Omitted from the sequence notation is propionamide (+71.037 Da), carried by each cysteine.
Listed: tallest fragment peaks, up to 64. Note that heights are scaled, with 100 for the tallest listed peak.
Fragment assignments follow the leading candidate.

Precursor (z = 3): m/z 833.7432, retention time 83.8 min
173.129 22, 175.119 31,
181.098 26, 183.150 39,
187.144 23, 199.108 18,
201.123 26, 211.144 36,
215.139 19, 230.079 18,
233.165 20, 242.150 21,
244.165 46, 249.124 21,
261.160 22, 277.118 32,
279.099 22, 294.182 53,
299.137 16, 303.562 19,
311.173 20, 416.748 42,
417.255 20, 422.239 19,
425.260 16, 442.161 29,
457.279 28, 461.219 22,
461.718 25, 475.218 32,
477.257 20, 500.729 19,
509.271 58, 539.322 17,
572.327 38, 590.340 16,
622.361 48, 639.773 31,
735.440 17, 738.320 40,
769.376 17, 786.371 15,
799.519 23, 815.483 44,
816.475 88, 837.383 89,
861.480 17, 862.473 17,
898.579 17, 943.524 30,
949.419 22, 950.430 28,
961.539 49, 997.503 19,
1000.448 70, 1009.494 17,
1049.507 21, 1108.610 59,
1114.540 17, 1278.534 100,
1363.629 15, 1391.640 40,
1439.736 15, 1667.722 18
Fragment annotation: y2 294.182, y3 422.239, y4 509.271, y5 622.361, y6 735.440, y7++ 416.748, y8 961.539, y9 1108.610, b2 230.079, b7 738.320, b8 837.383, b9 1000.448, b9++ 500.729, b11 1278.534, b11++ 639.773, b12 1391.640, b14 1667.722, y8-H2O 943.524, a12 1363.629, LS-CO internal 173.129, PL-CO internal 183.150, LS internal 201.123, PL internal 211.144, LF-CO internal 233.165, FE-CO internal 249.124, LF internal 261.160, FE internal 277.118, YD internal 279.099, YYD internal 442.161, PLLSQ internal 539.322
ID: DNAATHQVYYDLFEPLLSQFK 0.99
Formula: C116H167N27O35 | Theoretical neutral mass: 2498.2118 Da | Precursor error: -1.6 ppm | Intensity explained: 57% | Bond coverage: 13 of 20 | Species: Bos taurus | Residues whose order the peaks leave open: D1-N2, A3-Q7, Y10-D11, F20-K21

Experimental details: Sample source (organism): Bos taurus. Recorded for this sample: strain: German Holstein; material: kidney cortex and medulla; medium: total mixed ration, 15% crude protein. Digested with trypsin. MS instrument: Q Exactive HF.